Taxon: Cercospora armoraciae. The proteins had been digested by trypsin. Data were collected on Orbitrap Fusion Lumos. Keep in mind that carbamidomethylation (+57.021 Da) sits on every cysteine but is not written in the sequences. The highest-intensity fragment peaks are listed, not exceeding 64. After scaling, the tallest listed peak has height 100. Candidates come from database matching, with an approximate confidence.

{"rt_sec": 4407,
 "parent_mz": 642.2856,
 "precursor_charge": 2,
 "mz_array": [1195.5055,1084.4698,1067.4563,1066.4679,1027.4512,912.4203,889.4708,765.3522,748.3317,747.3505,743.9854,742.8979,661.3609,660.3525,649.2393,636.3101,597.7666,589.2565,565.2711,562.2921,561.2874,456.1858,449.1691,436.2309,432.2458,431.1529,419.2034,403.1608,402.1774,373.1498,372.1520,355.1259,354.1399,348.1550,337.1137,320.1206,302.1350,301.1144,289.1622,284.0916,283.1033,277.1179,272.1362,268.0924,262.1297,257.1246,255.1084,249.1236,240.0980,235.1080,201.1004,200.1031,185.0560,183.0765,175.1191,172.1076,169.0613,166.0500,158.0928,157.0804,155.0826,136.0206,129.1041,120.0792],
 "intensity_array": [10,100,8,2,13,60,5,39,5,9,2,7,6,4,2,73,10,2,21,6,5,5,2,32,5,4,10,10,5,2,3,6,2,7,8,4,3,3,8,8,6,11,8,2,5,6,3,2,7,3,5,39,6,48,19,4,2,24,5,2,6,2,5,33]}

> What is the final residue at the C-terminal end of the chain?
Residue: arginine (R).

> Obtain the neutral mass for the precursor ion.
1282.557 Da [(m/z − 1.00728) × 2].

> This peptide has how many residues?
10 amino acid residues.

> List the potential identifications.
1. QQDFEAEFNR (99%)

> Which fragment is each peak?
{"y5": 636.3101, "y7": 912.4203, "y6": 765.3522, "imm F": 120.0792, "y3": 436.2309, "y4": 565.2711, "y1": 175.1191, "y8": 1027.4512, "int FE": 277.1179, "y3-NH3": 419.2034, "y2": 289.1622, "y2-NH3": 272.1362, "b2-NH3": 240.0980, "int FEA": 348.1550, "b3-NH3": 355.1259, "b2": 257.1246, "y1-NH3": 158.0928, "y6-NH3": 748.3317, "b3": 372.1520, "int FE-CO": 249.1236, "b3-H2O": 354.1399}

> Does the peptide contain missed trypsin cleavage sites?
Count: 0.

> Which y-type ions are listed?
y1, y2, y3, y4, y5, y6, y7 and y8.